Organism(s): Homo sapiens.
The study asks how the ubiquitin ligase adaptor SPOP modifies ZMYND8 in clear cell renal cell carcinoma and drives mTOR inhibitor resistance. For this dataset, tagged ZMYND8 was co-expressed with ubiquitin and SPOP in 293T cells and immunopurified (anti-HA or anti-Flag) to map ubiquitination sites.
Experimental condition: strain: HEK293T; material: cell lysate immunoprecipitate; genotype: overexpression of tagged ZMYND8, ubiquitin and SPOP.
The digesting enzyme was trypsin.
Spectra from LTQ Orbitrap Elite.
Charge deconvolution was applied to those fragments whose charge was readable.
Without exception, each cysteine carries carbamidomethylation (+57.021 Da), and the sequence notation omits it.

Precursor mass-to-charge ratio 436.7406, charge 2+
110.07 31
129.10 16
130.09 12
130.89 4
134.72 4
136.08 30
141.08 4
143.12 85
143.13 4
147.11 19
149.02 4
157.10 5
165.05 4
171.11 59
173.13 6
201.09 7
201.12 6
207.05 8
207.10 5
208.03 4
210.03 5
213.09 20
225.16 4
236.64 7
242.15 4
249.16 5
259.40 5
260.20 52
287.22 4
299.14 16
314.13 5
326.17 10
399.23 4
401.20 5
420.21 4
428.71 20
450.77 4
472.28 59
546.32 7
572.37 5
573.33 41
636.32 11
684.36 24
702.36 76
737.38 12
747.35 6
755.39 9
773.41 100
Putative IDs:
1. VAETPDIK [0.99]
PTMs: none
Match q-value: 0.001
Source protein: Small ribosomal subunit protein uS7 (RPS5, P46782)
Protein positions: 11-18
Taxon: Homo sapiens
Observed mass: 871.467 Da
Peptide ends: one end was not made by the enzyme
Residues whose order the peaks leave open: P5-D6
What each peak is: y1 +K = 147.11; y2 +I = 260.20; y4 +PD = 472.28; y4(2+) = 236.64; y5 +T = 573.33; y6 +E = 702.36; y7 +A = 773.41; b2 +VA = 171.11; b4 +ET = 401.20; y1-H2O = 129.10; y1-NH3 = 130.09; y6-H2O = 684.36; y7-H2O = 755.39; a2 = 143.12; int(AE) = 201.09; int(PD) = 213.09; int(TPD) = 314.13; int(PDI) = 326.17